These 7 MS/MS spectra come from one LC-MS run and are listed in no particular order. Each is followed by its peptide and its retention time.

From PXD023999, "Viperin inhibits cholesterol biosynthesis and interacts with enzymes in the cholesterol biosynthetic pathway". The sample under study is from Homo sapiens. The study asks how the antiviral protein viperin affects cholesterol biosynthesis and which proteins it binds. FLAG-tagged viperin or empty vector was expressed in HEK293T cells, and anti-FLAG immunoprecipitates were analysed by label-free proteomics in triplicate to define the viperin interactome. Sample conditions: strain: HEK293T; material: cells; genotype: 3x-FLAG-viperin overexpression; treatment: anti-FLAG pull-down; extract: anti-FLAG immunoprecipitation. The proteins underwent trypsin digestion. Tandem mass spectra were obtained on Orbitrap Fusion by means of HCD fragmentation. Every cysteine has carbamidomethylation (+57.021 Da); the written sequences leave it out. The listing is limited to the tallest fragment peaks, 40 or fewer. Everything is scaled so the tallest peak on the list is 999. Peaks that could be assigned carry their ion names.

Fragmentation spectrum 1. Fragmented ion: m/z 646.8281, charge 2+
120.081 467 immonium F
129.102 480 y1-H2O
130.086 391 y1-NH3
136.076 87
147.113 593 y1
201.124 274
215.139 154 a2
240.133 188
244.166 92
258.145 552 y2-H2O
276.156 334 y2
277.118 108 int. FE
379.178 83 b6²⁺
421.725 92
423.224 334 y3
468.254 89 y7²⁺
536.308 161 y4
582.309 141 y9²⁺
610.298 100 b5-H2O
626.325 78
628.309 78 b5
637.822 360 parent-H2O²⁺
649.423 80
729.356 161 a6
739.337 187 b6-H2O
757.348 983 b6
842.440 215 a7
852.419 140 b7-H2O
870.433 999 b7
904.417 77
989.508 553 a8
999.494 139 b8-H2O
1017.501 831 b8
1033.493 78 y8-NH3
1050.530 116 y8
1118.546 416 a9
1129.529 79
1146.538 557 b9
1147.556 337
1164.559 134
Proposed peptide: ELDRNELFEK (confident, 99%)
RT (min): 63.7

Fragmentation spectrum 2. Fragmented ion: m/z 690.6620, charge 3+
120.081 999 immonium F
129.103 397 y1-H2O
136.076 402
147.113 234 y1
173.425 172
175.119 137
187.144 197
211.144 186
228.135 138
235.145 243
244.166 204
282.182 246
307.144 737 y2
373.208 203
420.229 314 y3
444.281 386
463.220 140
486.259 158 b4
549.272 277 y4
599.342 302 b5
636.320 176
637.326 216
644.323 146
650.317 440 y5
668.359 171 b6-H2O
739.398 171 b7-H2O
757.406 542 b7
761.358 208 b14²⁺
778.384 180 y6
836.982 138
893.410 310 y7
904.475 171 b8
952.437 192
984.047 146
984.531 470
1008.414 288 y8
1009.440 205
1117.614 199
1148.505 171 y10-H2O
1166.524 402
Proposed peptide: KEDLISAFGTDDQTEICK (confident, 99%)
RT (min): 95.8

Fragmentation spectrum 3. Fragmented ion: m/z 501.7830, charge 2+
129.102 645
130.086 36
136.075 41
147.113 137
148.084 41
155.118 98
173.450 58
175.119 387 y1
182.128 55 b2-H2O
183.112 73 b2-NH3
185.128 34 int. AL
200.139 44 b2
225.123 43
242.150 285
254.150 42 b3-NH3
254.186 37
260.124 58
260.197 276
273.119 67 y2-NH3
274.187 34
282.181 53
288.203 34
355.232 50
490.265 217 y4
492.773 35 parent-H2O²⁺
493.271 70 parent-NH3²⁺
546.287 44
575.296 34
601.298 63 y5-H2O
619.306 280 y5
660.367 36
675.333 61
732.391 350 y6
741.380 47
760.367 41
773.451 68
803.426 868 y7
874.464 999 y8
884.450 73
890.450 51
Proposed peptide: KAALETVDR (confident, 99%)
RT (min): 36.4

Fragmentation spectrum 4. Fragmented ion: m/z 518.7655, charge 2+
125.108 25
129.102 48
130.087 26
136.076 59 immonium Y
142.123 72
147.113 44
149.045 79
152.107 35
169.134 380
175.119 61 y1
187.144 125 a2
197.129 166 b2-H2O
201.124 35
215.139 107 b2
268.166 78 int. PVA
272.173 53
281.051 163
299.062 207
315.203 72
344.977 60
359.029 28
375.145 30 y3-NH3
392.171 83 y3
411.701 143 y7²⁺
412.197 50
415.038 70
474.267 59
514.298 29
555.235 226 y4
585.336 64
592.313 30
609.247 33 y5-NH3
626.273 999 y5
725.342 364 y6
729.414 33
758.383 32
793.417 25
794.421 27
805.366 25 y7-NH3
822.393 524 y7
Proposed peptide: LTPVAYGCR (confident, 99%)
RT (min): 56.4

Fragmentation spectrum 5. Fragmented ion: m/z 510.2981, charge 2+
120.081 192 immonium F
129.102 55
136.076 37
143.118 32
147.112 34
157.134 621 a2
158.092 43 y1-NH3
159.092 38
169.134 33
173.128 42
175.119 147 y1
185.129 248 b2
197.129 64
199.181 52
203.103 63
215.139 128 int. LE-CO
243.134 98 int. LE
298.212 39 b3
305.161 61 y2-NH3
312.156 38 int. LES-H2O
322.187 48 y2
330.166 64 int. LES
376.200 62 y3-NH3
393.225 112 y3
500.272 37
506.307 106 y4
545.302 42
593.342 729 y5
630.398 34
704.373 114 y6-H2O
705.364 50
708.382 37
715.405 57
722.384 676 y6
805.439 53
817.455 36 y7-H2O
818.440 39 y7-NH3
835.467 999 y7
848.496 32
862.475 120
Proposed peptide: AILESIAFR (confident, 99%)
RT (min): 103.2

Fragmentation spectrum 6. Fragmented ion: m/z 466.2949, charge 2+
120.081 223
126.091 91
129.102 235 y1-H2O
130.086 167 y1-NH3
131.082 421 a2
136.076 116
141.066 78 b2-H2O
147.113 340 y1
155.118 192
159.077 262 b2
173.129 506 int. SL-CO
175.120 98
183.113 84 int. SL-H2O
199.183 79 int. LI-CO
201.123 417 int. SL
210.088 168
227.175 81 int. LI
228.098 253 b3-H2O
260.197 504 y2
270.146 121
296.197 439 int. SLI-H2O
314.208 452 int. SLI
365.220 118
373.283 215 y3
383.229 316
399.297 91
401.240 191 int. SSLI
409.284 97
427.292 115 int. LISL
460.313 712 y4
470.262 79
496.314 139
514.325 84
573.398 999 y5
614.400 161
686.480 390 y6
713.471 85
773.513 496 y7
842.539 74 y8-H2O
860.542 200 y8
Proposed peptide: ASSLISLLK (confident, 99%)
RT (min): 104.5

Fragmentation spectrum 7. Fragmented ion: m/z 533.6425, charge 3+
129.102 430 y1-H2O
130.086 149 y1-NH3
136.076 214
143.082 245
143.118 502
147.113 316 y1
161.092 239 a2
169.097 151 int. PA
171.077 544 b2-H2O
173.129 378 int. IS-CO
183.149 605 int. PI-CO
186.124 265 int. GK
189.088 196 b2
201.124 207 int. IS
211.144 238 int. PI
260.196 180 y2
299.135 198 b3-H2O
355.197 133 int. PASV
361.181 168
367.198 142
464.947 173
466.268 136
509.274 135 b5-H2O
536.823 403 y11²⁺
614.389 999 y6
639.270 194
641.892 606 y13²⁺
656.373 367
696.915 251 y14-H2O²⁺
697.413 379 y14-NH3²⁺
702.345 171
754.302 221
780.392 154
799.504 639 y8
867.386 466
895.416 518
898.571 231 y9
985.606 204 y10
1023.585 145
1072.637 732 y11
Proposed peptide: STQPISSVGKPASVIK (confident, 99%)
RT (min): 58.7